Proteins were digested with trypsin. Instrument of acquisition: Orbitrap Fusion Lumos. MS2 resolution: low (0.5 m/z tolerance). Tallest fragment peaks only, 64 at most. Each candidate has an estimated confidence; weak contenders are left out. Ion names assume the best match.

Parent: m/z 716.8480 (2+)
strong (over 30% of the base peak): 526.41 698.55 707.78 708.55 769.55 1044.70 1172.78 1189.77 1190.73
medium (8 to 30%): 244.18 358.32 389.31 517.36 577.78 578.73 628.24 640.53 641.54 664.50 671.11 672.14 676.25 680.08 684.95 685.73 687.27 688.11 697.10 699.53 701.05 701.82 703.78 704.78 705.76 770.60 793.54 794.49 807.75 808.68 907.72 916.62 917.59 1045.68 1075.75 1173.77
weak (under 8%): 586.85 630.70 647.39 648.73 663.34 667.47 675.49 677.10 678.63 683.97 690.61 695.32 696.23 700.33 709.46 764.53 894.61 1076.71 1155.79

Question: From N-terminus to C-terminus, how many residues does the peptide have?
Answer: Its length is 12 residues.

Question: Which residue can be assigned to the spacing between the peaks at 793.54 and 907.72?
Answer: With a residue mass of 114.04, asparagine (N) matches the gap of 114.18.

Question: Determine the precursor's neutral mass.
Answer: The calculation (m/z − 1.00728) × 2 returns 1431.681 Da.

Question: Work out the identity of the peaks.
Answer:
ion	m/z
y3 +NPK	358.32
y5 +PA	526.41
y6 +N	640.53
y7 +E	769.55
y8 +F	916.62
y9 +Q	1044.70
y10 +Q	1172.78
b3 +M[+15.9949]LQ	389.31
b4 +Q	517.36
b5 +F	664.50
b6 +E	793.54
b7 +N	907.72
b9 +PA	1075.75
b10 +N	1189.77
y10-NH3	1155.79
b5-NH3	647.39
parent-H2O++	707.78
y6 iso1	641.54
y7 iso1	770.60
b6 iso1	794.49
y8 iso1	917.59
y9 iso1	1045.68
b9 iso1	1076.71
y10 iso1	1173.77
b10 iso1	1190.73

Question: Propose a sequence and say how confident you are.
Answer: M[+15.9949]LQQFENPANPK (prob. 99%)

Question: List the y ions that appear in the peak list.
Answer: y3, y5, y6, y7, y8, y9 and y10.

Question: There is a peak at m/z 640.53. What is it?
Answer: The ion observed at m/z 640.53 is y6. It represents the last 6 residues (NPANPK), charge 1+.

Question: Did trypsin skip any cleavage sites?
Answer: Count: 0.

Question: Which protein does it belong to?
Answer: Cysteine synthase (SELMODRAFT_232271, D8RT31), residues 127 to 138 (other genes whose proteins hold it: 2).